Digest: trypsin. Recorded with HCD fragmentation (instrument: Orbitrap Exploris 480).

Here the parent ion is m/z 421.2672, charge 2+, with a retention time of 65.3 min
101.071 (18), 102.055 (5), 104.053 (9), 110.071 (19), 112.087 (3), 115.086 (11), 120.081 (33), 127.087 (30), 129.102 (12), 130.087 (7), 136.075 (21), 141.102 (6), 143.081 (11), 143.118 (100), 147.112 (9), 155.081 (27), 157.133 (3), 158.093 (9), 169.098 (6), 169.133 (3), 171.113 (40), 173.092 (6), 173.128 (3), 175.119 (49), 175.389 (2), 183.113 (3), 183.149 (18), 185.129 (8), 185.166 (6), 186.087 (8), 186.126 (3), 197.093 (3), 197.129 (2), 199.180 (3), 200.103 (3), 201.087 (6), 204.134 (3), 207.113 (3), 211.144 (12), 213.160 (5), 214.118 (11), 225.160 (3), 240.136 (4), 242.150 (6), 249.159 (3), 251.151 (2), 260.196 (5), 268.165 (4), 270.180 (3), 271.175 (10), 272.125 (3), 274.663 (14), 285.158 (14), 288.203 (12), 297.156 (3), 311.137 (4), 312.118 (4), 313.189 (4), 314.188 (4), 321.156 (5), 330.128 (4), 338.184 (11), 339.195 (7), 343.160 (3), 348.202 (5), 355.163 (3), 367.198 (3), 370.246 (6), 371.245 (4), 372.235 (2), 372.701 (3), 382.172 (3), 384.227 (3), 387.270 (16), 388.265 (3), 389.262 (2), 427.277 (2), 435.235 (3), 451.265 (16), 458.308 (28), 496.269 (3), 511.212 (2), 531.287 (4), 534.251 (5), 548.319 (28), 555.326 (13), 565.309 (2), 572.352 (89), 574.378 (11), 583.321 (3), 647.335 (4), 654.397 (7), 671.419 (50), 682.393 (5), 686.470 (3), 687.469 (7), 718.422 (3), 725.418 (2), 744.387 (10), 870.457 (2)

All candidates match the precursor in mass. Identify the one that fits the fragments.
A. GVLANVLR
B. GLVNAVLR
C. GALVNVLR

B (GLVNAVLR). Tally of matched b and y ions: 5 for A, 9 for B and 4 for C.

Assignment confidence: firm, 99%
Fragment matches:
- 175.119: y1
- 288.203: y2
- 387.270: y3
- 458.308: y4
- 572.352: y5
- 671.419: y6
- 171.113: b2
- 270.180: b3
- 384.227: b4
- 158.093: y1-NH3
- 271.175: y2-NH3
- 370.246: y3-NH3
- 555.326: y5-NH3
- 654.397: y6-NH3
- 367.198: b4-NH3
- 143.118: a2
- 185.166: LV-CO internal
- 186.087: NA internal
- 213.160: LV internal
- 214.118: VN internal
- 112.087: Imm-R-NH3